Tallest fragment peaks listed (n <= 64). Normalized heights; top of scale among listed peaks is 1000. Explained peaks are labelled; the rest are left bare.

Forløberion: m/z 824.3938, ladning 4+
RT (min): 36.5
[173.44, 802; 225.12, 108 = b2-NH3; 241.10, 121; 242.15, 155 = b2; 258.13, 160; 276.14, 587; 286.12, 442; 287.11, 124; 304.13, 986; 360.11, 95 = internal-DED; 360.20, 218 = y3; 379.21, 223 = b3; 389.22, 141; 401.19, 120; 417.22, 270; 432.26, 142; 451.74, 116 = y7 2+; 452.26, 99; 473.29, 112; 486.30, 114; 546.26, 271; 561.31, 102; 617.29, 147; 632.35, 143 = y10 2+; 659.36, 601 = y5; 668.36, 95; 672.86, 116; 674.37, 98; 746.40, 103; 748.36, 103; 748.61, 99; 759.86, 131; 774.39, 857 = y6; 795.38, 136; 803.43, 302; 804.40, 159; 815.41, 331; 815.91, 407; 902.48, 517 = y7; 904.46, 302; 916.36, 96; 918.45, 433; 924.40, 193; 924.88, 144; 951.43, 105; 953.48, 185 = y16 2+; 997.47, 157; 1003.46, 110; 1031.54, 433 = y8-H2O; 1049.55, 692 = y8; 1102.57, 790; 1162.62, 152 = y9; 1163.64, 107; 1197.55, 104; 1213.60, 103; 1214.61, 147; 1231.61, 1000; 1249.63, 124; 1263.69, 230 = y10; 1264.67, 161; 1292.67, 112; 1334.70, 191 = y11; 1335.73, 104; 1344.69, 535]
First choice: IQHTM(ox)EENM(ox)DKVDEDIATLFKDWIANR [0.90]
Modifications: oxidation on M5 and oxidation on M9
Molecular formula: C141H220N38O49S2
Error: +3.9 ppm
Backbone bonds with an ion: 11 of 26
Source protein: Pyruvate synthase (nifJ, D5RD18)
Position in protein: 900-926
Organism: Fusobacterium nucleatum
Observed mass: 3293.546 Da
Order not fixed by the main ion series: I1-Q2, T4-K11, V12-I16, W23-I24, A25-R27

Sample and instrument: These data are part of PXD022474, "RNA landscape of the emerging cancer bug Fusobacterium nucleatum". Organism: Fusobacterium nucleatum subsp. nucleatum ATCC 23726. Sample details: strain: ATCC 23726. enzyme=trypsin. Setup: Orbitrap Fusion, HCD.